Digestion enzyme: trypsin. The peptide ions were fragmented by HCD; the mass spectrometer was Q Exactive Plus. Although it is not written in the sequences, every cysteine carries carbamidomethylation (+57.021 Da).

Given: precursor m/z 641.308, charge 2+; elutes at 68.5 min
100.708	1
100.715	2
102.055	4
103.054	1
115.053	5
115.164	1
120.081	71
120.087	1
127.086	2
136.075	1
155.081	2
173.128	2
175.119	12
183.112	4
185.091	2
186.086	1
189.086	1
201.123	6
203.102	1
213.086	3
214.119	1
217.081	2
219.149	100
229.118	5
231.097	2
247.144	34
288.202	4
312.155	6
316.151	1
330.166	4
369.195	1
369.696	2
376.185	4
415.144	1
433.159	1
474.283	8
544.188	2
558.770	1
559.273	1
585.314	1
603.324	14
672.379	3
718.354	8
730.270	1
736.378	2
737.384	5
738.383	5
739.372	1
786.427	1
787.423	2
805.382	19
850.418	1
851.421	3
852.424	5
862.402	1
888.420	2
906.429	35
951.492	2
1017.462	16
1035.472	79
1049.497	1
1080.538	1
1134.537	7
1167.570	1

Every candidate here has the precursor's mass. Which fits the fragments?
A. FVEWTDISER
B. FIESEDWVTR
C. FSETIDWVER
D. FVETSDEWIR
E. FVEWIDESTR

Answer: D
b and y ion matches: 6 for A, 3 for B, 2 for C, 11 for D and 6 for E.

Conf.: 99%
Peaks accounted for:
102.055: imm(E)
120.081: imm(F)
175.119: y1+
189.086: int TS
201.123: int VE-CO
203.102: int ET-CO
213.086: int ET-H2O
219.149: a2+
229.118: int VE
231.097: int ET
247.144: b2+
288.202: y2+
312.155: int VET-H2O
330.166: int VET
376.185: b3+
433.159: int ETSD
474.283: y3+
558.770: y9-H2O++
559.273: y9-H2O++ 13C
585.314: y4-H2O+
603.324: y4+
718.354: y5+
805.382: y6+
888.420: y7-H2O+
906.429: y7+
1017.462: y8-H2O+
1035.472: y8+
1134.537: y9+